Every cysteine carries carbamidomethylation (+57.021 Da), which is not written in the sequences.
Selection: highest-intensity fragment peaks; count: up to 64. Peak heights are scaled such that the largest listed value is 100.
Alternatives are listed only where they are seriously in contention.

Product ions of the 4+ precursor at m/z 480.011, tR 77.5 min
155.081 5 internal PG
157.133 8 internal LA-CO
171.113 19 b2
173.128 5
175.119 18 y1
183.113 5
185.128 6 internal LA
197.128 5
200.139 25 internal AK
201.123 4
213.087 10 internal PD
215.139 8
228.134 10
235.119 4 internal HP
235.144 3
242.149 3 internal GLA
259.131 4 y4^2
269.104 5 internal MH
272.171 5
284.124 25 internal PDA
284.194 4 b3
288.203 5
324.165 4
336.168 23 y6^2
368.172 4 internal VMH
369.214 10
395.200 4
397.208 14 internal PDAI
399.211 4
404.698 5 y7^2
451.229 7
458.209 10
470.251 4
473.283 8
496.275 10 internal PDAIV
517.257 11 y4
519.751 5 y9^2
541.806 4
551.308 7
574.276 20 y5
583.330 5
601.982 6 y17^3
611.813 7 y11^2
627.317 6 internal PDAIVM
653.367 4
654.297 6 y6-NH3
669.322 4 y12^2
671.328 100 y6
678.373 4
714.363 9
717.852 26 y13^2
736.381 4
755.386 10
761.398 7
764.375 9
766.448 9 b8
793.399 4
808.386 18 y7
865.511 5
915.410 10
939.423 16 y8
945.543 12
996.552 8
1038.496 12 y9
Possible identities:
1) LGLAKPDAIVMHPGPMNR | 0.99
Elemental formula: C84H141N25O22S2
Theoretical neutral mass: 1916.0124 Da
Intensity explained: 69%
Bonds covered: 14 of 17
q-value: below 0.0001
Source protein: Aspartate carbamoyltransferase catalytic subunit (pyrB, Q5LX75)
Residues: 251-268
Protein's organism: Ruegeria pomeroyi
Measured neutral mass: 1916.015 Da
Order not fixed by the main ion series: A4-K5, P15-N17

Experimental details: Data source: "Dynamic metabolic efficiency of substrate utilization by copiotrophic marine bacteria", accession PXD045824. Species listed for the study: Alteromonas macleodii and Ruegeria pomeroyi DSS-3. Sample details: strain: DSS-3; material: cells; medium: acetate. Digestion was done with trypsin. Spectrometer: Orbitrap Fusion.